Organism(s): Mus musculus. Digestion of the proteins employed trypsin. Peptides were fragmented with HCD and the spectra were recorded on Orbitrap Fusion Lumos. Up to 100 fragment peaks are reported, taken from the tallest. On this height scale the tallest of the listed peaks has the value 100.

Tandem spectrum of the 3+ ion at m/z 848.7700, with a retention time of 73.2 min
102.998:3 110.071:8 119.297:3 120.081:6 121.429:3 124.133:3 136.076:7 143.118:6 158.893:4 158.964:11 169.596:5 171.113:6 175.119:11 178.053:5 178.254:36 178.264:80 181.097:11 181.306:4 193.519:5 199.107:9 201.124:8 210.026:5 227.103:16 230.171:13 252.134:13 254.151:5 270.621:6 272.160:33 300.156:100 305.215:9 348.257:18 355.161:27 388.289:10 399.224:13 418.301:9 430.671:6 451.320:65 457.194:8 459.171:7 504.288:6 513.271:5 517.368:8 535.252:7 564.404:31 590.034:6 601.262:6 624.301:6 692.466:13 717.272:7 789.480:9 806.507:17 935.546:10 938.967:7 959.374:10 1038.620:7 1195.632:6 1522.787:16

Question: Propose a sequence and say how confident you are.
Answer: [+42.0106]-SGLVPTAPEQPTEEMENQIK[+304.2071]
Estimated confidence: almost certain, 99%

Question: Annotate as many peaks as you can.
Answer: GL-CO internal = 143.12, GL internal = 171.11, PT-H2O internal = 181.10, PT internal = 199.11, PE internal = 227.10, a_3 = 272.16, b_3 = 300.16, tag ion = 305.22, PEQ internal = 355.16, b_4 = 399.22, y_1 = 451.32, PTEE internal = 457.19, y_2 = 564.40, PTAPEQ internal = 624.30, y_3 = 692.47, PTEEME internal = 717.27, y_4-NH3 = 789.48, y_4 = 806.51, y_5 = 935.55, y_13++ = 938.97, y_7 = 1195.63, y_10 = 1522.79

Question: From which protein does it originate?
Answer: Phospholipid scramblase 4 (Plscr4, P58196), residues 2 to 21.

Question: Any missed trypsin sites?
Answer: There are none.

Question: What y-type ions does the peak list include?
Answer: y1, y2, y3, y4, y5, y7, y10 and y13.

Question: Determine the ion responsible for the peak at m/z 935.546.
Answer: The peak at m/z 935.546 is y_5: the last 5 residues (ENQIK), charge 1+.